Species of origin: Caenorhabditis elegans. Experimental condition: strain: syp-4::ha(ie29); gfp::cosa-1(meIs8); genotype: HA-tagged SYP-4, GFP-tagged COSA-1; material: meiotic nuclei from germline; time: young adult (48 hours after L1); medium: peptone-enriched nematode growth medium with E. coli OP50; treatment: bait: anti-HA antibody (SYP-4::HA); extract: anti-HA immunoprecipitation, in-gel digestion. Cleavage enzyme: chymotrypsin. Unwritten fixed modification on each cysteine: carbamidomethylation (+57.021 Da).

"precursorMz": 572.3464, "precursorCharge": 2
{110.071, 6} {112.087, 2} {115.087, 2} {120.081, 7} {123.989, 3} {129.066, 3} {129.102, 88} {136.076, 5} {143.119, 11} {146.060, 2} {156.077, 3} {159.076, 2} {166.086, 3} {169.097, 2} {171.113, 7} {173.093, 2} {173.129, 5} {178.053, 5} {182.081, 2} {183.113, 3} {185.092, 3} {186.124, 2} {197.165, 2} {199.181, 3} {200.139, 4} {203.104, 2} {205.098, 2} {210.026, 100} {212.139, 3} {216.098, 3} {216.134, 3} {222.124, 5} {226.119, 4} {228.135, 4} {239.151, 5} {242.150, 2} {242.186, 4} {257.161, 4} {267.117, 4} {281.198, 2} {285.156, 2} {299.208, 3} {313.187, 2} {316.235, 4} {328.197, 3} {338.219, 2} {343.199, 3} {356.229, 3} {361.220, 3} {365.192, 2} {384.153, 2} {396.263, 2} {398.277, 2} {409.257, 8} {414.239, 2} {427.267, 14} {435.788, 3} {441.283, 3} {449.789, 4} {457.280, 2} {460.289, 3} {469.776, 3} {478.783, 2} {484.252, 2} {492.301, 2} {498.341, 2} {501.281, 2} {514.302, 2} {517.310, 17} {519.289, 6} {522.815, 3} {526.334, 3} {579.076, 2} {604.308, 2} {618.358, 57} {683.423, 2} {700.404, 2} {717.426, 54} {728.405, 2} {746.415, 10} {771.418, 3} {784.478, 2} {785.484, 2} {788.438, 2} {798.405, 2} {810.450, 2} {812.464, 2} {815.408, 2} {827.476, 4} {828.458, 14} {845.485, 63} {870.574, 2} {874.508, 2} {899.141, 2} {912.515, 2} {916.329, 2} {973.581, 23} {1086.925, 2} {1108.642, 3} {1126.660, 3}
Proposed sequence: GLKQVTGVSRV
ID confidence: near certain
Modified residues: none
Precursor error: +1.0 ppm
Matched intensity: 45%
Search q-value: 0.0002
Organism: Caenorhabditis elegans
Peptide ends: one end was not made by the enzyme
Interpreted peaks: y3+ +SRV (361.22), y4+ +V (460.29), y5+ +G (517.31), y6+ +T (618.36), y7+ +V (717.43), y8+ +Q (845.49), y9+ +K (973.58), b2+ +GL (171.11), b3+ +K (299.21), b4+ +Q (427.27), b5+ +V (526.33), y2-NH3+ (257.16), y7-NH3+ (700.40), y8-H2O+ (827.48), y8-NH3+ (828.46), y8-H2O++ (414.24), y9-NH3++ (478.78), b3-H2O+ (281.20), b4-H2O+ (409.26), a2+ (143.12), a5+ (498.34), int(TG) (159.08), int(QV-CO) (200.14), int(QV) (228.14), int(LK) (242.19), int(KQV) (356.23), int(KQVT) (457.28), imm. R-NH3 (112.09)